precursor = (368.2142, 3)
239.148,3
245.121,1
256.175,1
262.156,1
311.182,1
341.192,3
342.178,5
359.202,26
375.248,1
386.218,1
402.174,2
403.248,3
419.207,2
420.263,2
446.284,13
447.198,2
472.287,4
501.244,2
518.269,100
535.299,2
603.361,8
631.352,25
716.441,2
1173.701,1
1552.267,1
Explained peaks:
* 359.202 = y3+
* 472.287 = y4+
* 256.175 = b2+
* 403.248 = b3+
* 518.269 = b4+
* 631.352 = b5+
* 245.121 = y2-NH3+
* 341.192 = y3-H2O+
* 342.178 = y3-NH3+
* 239.148 = b2-NH3+
* 386.218 = b3-NH3+
* 501.244 = b4-NH3+
* 375.248 = a3+
* 603.361 = a5+
First choice: VRFDILPSR
Chance of being right: 99%
Formula: C50H83N15O13 | Calculated mass: 1101.6295 Da | Intensity explained: 86% | Cleavages seen: 5 of 8 | From protein: Protein-glutamine gamma-glutamyltransferase E (TGM3, Q08188) | Position in protein: 657-665 | Taxon: Homo sapiens | Precursor neutral mass: 1101.621 Da | Residues whose order the peaks leave open: V1-R2, P7-R9

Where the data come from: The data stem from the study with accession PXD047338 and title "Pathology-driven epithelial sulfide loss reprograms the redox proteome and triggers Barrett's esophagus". Sampled organism(s): Homo sapiens. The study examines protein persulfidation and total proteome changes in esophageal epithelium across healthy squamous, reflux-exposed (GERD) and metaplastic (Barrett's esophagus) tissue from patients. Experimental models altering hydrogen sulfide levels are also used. Sample conditions: material: esophageal biopsy. The digestion used trypsin. MS instrument: timsTOF Pro 2.